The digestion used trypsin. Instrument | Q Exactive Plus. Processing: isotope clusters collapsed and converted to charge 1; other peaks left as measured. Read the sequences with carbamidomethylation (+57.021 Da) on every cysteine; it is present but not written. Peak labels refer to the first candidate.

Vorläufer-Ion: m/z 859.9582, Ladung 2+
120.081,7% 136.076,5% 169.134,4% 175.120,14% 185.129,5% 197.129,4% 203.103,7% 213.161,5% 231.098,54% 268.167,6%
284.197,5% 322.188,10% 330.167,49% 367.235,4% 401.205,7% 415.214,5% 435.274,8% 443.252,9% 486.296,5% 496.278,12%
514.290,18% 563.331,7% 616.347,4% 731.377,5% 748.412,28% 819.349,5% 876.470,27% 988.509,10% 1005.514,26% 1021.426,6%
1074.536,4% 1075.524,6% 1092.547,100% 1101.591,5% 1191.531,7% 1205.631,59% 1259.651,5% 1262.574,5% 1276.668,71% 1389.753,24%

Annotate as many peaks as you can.
175.120 → y1
322.188 → y2
435.274 → y3
563.331 → y4
748.412 → y6
876.470 → y7
1005.514 → y8
1092.547 → y9
1205.631 → y10
1276.668 → y11
1389.753 → y12
231.098 → b2
330.167 → b3
443.252 → b4
514.290 → b5
1074.536 → y9-H2O
1075.524 → y9-NH3
1259.651 → y11-NH3
496.278 → b5-H2O
203.103 → a2
486.296 → a5
185.129 → int(IA)
213.161 → int(VI)
284.197 → int(VIA)
401.205 → int(ALSE)
120.081 → F immonium

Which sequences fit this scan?
TEVIALSEQGQQLFR, 0.99

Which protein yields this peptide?
Fructokinase (mak, A0A7H8UKW2), residues 12 to 26.